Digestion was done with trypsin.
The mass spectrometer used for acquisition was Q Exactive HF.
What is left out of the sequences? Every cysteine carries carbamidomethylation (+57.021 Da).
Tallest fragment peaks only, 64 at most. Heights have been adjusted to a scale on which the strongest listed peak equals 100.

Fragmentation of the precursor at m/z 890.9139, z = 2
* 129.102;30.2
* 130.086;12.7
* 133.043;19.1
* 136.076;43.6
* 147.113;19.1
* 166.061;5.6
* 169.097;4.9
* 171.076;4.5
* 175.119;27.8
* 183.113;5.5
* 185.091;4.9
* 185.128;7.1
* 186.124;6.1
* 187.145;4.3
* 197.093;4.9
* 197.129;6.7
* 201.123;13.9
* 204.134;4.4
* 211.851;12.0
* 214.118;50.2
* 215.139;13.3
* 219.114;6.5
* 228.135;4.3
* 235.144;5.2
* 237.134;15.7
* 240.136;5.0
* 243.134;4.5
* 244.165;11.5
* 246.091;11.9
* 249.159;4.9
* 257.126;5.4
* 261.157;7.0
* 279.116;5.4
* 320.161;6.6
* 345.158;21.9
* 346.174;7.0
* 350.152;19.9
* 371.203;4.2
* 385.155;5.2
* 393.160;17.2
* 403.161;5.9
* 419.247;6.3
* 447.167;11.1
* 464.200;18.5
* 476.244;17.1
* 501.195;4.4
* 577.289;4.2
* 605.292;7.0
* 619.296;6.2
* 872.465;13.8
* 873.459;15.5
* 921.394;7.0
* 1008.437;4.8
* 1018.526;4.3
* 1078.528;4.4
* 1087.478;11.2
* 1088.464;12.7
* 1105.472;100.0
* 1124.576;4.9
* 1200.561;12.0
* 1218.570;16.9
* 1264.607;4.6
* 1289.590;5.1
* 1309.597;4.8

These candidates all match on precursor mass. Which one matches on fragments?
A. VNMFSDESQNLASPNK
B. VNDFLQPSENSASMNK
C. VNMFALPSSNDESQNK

VNMFALPSSNDESQNK, candidate C. In terms of matched b and y ions, the counts are 5 for A, 3 for B and 11 for C.

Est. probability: 99%
Matched peaks: y1-H2O = 129.102, y1-NH3 = 130.086, y1 = 147.113, internal PS = 185.091, internal AL = 185.128, a2 = 186.124, b2-NH3 = 197.093, b2 = 214.118, internal FA = 219.114, internal NM = 246.091, y2 = 261.157, internal MF = 279.116, b3 = 345.158, internal MFA = 350.152, y3-H2O = 371.203, internal NMF = 393.160, y4 = 476.244, internal PSSND = 501.195, y5 = 605.292, y8 = 921.394, y9 = 1008.437, y10-H2O = 1087.478, y10-NH3 = 1088.464, y10 = 1105.472, y11-H2O = 1200.561, y11 = 1218.570, y12 = 1289.590